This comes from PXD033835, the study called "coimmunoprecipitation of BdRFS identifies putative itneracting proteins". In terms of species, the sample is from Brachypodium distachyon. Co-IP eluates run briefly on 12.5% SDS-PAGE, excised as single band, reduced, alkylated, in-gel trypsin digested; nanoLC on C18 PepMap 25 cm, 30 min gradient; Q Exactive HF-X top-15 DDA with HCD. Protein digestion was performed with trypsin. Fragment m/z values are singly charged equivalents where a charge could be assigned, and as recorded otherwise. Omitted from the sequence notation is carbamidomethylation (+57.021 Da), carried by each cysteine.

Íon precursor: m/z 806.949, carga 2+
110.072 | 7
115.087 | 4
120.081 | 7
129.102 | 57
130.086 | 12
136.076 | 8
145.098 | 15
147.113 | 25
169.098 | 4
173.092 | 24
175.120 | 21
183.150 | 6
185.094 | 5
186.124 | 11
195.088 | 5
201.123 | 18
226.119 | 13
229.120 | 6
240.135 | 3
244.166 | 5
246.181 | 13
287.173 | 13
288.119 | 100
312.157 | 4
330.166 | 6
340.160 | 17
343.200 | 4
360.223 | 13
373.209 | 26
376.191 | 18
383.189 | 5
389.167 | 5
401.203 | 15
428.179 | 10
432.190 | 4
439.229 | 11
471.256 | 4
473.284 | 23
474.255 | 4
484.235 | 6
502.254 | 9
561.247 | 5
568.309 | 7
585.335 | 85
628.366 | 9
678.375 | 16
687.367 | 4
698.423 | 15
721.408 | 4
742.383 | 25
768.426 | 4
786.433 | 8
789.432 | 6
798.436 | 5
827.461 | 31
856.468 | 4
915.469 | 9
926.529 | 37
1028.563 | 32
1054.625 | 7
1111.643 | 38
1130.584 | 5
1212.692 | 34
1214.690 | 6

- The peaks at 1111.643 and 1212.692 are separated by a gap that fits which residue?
  For a gap of 101.049, the match is threonine (T), with residue mass 101.048.

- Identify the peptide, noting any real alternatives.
  TADITGKVELPQNVK (0.99)

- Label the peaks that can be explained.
  - 147.113: y1+
- 246.181: y2+
- 360.223: y3+
- 585.335: y5+
- 698.423: y6+
- 827.461: y7+
- 926.529: y8+
- 1054.625: y9+
- 1111.643: y10+
- 1212.692: y11+
- 173.092: b2+
- 288.119: b3+
- 401.203: b4+
- 502.254: b5+
- 687.367: b7+
- 786.433: b8+
- 915.469: b9+
- 1028.563: b10+
- 129.102: y1-H2O+
- 130.086: y1-NH3+
- 343.200: y3-NH3+
- 471.256: y4-NH3+
- 568.309: y5-NH3+
- 383.189: b4-H2O+
- 484.235: b5-H2O+
- 768.426: b8-H2O+
- 145.098: a2+
- 373.209: a4+
- 474.255: a5+
- 798.436: p-NH3++
- 186.124: internal GK
- 201.123: internal DI-CO
- 226.119: internal PQ
- 229.120: internal DI
- 287.173: internal TGK
- 312.157: internal DIT-H2O
- 330.166: internal DIT
- 340.160: internal PQN
- 439.229: internal PQNV

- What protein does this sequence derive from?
  Elongation factor Tu (LOC100829675, I1GKU6), residues 395 to 409.

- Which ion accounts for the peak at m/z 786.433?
  The signal at m/z 786.433 is annotated b8+: the first 8 residues (TADITGKV), charge 1+.